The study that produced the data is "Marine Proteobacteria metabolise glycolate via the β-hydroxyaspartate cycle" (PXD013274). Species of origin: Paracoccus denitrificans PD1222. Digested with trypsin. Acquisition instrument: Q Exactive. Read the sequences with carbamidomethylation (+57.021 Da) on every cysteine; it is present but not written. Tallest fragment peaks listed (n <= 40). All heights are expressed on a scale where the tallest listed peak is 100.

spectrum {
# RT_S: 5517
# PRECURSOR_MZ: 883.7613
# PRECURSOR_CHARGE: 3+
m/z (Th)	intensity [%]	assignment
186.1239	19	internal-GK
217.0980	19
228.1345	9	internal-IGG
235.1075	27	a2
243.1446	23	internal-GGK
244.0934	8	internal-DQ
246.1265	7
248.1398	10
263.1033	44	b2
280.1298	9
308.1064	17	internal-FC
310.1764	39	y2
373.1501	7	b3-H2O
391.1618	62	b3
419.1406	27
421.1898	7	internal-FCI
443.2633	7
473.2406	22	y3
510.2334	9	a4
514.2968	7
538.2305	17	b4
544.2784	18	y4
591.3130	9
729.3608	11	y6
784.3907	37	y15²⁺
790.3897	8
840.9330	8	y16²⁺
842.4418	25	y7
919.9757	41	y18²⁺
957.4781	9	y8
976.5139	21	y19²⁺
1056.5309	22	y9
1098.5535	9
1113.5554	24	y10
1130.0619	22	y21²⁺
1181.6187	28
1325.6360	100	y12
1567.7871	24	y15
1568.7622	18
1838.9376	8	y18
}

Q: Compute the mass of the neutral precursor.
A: By the relation M = (m/z − 1.00728) × 3, M is 2648.262 Da.

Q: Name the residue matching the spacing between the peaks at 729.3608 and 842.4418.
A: Between the peaks lies a gap of 113.0810, matching leucine or isoleucine (L/I), for which the residue mass is 113.0841.

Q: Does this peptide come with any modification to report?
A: No, nothing to report.

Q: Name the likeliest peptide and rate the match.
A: FDQFCIASIGGKPDGVDLANAYYK, probability 0.99

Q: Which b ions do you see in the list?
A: b2, b3 and b4.

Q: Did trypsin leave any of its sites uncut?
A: No site was missed.

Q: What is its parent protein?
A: Lipoprotein (Pden_0923, A1B0J0), residues 46 to 69.

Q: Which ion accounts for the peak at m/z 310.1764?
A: m/z 310.1764 is identified as y2, representing the last 2 residues (YK), charge 1+.